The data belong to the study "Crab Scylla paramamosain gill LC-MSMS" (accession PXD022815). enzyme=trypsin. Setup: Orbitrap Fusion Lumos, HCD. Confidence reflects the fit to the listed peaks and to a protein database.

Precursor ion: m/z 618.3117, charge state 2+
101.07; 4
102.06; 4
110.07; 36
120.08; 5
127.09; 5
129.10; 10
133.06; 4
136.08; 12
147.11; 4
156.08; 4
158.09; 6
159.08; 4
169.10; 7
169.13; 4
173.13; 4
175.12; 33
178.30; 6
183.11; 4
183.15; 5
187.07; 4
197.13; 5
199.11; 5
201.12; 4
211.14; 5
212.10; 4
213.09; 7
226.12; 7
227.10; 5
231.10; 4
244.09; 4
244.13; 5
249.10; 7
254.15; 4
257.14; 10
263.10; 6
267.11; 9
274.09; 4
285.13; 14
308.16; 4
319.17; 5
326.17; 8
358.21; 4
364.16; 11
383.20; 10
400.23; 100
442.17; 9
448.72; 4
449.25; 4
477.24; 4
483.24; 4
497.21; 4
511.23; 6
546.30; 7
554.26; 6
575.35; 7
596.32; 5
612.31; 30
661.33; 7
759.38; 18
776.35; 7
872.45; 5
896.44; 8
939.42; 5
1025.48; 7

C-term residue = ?
Residue: arginine (R).

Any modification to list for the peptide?
No modification to report.

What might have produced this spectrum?
LPEHFPDPQR
Reliability: 0.99

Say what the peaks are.
immonium Q: 101.07
immonium E: 102.06
immonium H: 110.07
immonium F: 120.08
y1-NH3: 158.09
y1: 175.12
a2: 183.15
internal-PE-CO: 199.11
b2: 211.14
internal-PD: 213.09
internal-PQ: 226.12
internal-PE: 227.10
internal-EH-H2O: 249.10
internal-HF-CO: 257.14
internal-EH: 267.11
internal-HF: 285.13
internal-PEH: 364.16
y3-NH3: 383.20
y3: 400.23
y7 2+: 448.72
a4: 449.25
b4: 477.24
internal-HFPD: 497.21
internal-PEHF: 511.23
y5: 612.31
y6: 759.38
y7: 896.44
y8: 1025.48

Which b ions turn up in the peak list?
b2 and b4.